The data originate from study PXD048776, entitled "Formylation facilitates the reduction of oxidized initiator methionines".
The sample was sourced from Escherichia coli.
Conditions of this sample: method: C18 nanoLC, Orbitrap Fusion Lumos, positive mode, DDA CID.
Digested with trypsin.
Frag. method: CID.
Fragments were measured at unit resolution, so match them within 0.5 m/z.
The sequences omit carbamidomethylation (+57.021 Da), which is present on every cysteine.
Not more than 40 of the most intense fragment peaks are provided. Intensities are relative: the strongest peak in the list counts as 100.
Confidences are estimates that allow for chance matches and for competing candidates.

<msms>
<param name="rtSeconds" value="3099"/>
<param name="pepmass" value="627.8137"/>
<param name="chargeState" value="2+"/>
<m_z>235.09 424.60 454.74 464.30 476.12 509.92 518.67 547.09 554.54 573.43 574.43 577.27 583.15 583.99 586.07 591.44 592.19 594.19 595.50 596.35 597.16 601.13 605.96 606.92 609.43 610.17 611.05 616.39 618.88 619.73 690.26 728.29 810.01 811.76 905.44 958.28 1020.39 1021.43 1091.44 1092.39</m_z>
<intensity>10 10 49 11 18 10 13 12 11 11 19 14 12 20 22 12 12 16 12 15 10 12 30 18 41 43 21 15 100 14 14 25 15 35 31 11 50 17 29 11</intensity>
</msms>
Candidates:
- (+26.02)-HADNTLTFGPR [0.85]
- another sequence or form [0.15]
Calculated monoisotopic mass: 1253.6153 Da
Share of listed intensity explained: 36%
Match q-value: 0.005
Species: Escherichia coli
Neutral mass: 1253.613 Da
Order not shown by the fragments: N4-T5, F8-R11
Peak annotations: 235.09 is b2 | 476.12 is y4 | 547.09 is b5-H2O | 577.27 is y5 | 618.88 is precursor-H2O 2+ | 690.26 is y6 | 905.44 is y8 | 1020.39 is y9 | 1021.43 is y9 isotope | 1091.44 is y10 | 1092.39 is y10 isotope